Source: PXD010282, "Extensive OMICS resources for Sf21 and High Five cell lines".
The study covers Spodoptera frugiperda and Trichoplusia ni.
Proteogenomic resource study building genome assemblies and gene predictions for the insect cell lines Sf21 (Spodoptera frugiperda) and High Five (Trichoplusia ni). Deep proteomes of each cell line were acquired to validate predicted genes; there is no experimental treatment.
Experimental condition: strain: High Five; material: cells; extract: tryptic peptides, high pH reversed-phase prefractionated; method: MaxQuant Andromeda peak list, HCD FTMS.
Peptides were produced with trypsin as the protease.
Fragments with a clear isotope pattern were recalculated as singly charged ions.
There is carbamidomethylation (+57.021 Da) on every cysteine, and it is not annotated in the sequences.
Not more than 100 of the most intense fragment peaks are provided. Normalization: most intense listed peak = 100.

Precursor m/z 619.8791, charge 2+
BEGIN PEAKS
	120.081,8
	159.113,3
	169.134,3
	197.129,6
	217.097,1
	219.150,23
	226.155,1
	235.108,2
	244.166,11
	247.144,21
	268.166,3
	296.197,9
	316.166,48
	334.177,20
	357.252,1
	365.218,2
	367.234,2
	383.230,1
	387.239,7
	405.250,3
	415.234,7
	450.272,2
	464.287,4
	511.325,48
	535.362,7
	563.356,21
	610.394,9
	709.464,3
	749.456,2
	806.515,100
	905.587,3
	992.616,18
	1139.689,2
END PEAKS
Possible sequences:
1) VFSVPVVPGLPK - very strong
Molecular formula: C61H99N13O14
Calculated monoisotopic mass: 1237.7434 Da
Precursor error: +0.2 ppm
Cleavages seen: 9 of 11
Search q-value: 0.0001
Organism: Trichoplusia ni
Measured neutral mass: 1237.744 Da
Residues whose order the peaks leave open: P8-G9, P11-K12
Ions assigned:
m/z 120.081: Imm-F
m/z 169.134: int(VP-CO)
m/z 197.129: int(VP)
m/z 217.097: int(FS-H2O)
m/z 219.150: a2+
m/z 226.155: y2-H2O+
m/z 235.108: int(FS)
m/z 244.166: y2+
m/z 247.144: b2+
m/z 268.166: int(PGL)
m/z 296.197: int(VPV)
m/z 316.166: b3-H2O+
m/z 334.177: b3+
m/z 357.252: y3+
m/z 365.218: int(PGLP)
m/z 367.234: int(VPGL)
m/z 383.230: int(SVPV)
m/z 415.234: b4-H2O+
m/z 450.272: int(PVVPG)
m/z 511.325: y5+
m/z 563.356: int(PVVPGL)
m/z 610.394: y6+
m/z 709.464: y7+
m/z 806.515: y8+
m/z 905.587: y9+
m/z 992.616: y10+
m/z 1139.689: y11+